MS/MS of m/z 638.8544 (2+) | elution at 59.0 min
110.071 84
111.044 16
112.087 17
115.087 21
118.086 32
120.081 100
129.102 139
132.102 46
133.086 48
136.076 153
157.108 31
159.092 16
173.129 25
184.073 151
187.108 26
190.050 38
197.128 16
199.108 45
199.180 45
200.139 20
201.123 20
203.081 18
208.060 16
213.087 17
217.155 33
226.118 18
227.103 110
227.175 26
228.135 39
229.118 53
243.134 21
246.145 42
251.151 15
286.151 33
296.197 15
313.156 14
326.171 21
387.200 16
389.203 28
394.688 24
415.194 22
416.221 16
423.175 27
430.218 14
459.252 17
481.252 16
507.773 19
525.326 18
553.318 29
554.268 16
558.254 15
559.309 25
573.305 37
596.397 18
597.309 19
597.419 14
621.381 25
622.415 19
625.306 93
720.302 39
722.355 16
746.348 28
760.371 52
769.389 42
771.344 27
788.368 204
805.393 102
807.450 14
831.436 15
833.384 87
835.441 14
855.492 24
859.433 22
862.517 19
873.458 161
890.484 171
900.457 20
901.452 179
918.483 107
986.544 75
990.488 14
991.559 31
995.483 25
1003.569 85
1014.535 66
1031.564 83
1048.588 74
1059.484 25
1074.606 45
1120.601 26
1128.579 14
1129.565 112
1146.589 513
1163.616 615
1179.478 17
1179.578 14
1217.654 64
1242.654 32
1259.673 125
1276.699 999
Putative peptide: REERAYILNL
Match probability: 99%
Molecular formula: C56H93N17O17; Calculated monoisotopic mass: 1275.6935 Da; Error: +0.6 ppm; Share of listed intensity explained: 42%; Bond coverage: 7 of 9; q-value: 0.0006; Source protein: T-complex protein 1 subunit delta (CCT4, P50991); Protein positions: 277-286; Protein's organism: Homo sapiens; Observed mass: 1275.694 Da
Peak assignments:
- 1276.699: p
- 788.368: b6-NH3
- 901.452: b7-NH3
- 890.484: a7
- 136.076: immonium Y
- 918.483: b7
- 805.393: b6
- 625.306: b5-NH3
- 1003.569: a8
- 1031.564: b8
- 1014.535: b8-NH3
- 229.118: y2-NH3
- 132.102: y1
- 246.145: y2
- 228.135: y2-H2O
- 573.305: b9²⁺
- 286.151: b2
- 991.559: y8
- 1120.601: y9
- 394.688: b6-NH3²⁺
- 415.194: b3
- 862.517: y7
- 507.773: b8-NH3²⁺
- 112.087: immonium R-NH3
- 387.200: a3
- 554.268: b4-NH3
- 1128.579: b9-NH3
- 313.156: b5-NH3²⁺

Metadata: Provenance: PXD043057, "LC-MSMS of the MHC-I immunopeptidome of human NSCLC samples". Origin (species): Homo sapiens. Conditions of this sample: material: lung tumor tissue; clinical group: non-small cell lung carcinoma; extract: MHC class I immunoprecipitation (W6/32), eluted peptides. Protease treatment was omitted before the peptides were measured. The instrument in this experiment was orbitrap.